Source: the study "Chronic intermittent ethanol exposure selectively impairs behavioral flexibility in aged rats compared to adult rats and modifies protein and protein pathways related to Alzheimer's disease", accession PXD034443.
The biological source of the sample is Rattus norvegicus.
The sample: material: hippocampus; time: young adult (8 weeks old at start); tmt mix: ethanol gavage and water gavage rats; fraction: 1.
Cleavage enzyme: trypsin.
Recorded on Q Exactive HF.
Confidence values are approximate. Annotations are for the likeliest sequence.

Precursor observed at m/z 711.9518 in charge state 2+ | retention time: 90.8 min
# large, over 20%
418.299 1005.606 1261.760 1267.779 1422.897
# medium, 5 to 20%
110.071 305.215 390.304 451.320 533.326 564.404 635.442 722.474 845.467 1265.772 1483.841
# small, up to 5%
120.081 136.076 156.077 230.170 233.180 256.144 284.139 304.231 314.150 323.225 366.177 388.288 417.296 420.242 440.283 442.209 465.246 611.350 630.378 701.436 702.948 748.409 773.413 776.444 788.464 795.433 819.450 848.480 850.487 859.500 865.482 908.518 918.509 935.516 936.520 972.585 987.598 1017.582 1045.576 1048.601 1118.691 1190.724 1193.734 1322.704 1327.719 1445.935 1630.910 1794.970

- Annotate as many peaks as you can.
  305.215: whole tag | 390.304: a1 | 418.299: b1 | 442.209: int(PWSA) | 451.320: y1 | 564.404: y2 | 635.442: y3 | 701.436: b3 | 702.948: p-H2O++ | 722.474: y4 | 788.464: b4 | 859.500: b5 | 972.585: b6 | 987.598: y6-H2O | 1005.606: y6 | 1422.897: p

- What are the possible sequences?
  (tmtpro)-IPWSALK(tmtpro)
Confidence: near certain, 98%